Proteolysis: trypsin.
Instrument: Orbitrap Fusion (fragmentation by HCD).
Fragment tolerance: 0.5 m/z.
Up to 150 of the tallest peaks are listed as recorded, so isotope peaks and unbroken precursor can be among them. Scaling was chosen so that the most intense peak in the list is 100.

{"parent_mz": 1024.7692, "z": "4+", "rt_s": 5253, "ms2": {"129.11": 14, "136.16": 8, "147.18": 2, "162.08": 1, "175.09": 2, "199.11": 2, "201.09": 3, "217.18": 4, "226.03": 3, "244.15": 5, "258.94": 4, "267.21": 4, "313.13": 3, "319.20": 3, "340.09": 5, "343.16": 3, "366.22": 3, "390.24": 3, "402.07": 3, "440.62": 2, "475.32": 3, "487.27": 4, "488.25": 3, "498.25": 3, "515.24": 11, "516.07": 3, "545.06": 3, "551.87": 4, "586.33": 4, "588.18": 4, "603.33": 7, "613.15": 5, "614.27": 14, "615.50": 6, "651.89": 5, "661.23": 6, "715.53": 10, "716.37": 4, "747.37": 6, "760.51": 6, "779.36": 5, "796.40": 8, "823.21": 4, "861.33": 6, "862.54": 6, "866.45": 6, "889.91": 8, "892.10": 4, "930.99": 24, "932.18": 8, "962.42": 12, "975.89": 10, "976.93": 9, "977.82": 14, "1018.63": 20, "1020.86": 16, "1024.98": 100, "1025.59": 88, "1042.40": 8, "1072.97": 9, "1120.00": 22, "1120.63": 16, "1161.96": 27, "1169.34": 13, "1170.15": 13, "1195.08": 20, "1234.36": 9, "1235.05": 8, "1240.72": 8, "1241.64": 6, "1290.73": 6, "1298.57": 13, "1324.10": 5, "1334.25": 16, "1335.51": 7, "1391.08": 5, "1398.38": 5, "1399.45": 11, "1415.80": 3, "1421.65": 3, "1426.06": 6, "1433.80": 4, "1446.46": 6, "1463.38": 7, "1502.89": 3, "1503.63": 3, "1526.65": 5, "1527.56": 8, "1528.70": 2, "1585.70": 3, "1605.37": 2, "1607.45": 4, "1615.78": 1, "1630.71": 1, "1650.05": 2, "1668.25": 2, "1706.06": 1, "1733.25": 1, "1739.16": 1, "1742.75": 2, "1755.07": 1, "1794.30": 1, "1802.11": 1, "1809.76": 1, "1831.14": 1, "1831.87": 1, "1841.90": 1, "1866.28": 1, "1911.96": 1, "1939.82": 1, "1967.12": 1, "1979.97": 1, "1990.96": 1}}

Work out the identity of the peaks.
175.09 = y1 +R, 390.24 = y3 +SQ, 661.23 = y6 +GTL, 760.51 = y7 +V, 861.33 = y8 +T, 962.42 = y9 +T, 603.33 = y11^2 +KD, 1433.80 = y13 +DI, 1120.00 = y20^2, 1169.34 = y21^2 +V, 1298.57 = y23^2 +EE, 1398.38 = y25^2 +EA, 975.89 = y26^3 +E, 1526.65 = y28^2 +GA, 1018.63 = y28^3, 1161.96 = y32^3, 1195.08 = y33^3 +V, 515.24 = b4, 614.27 = b5 +V, 402.07 = b7^2 +TS, 1630.71 = b15, 1072.97 = b20^2, 1446.46 = b26^2, 1415.80 = y13-H2O, 1742.75 = b16-NH3, 487.27 = a4, 715.53 = b6 or b13^2, 516.07 = b4 isotope

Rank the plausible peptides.
TFEHVTSEIGAEEAEEVGVEHLLRDIKDTTVGTLSQR
Estimated confidence: 0.99
Alternatives: none

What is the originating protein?
26S proteasome non-ATPase regulatory subunit 7 (psmd7.L, Q66IY6), residues 154 to 190 (not unique: other genes encoding it, 2).